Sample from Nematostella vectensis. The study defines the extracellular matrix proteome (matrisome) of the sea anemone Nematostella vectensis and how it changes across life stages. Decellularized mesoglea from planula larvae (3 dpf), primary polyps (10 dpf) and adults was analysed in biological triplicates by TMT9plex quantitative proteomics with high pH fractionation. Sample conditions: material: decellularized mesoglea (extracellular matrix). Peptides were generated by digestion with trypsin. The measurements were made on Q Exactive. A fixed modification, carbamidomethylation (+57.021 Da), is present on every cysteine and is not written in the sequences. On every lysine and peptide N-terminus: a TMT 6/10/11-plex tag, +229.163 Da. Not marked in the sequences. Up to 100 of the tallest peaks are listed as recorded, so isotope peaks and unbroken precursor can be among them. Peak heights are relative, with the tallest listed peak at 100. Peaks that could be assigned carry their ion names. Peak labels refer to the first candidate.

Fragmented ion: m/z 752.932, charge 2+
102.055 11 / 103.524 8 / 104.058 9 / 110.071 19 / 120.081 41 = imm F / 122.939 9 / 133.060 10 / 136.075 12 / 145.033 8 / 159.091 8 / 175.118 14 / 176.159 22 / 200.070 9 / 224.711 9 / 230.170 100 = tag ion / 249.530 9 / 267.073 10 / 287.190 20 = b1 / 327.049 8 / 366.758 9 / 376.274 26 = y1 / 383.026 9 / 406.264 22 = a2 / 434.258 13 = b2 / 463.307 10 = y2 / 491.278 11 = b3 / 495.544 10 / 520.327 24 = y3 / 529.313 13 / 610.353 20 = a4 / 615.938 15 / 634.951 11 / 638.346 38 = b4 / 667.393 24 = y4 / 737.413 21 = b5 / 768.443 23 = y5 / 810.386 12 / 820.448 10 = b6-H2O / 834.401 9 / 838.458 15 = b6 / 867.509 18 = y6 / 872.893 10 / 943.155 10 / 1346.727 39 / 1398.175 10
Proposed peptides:
- GFGFVTFGSK [0.99]
PTMs: only the fixed ones
Calculated mass: 1503.8491 Da
Matched intensity: 57%
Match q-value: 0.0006
Order taken from the database: none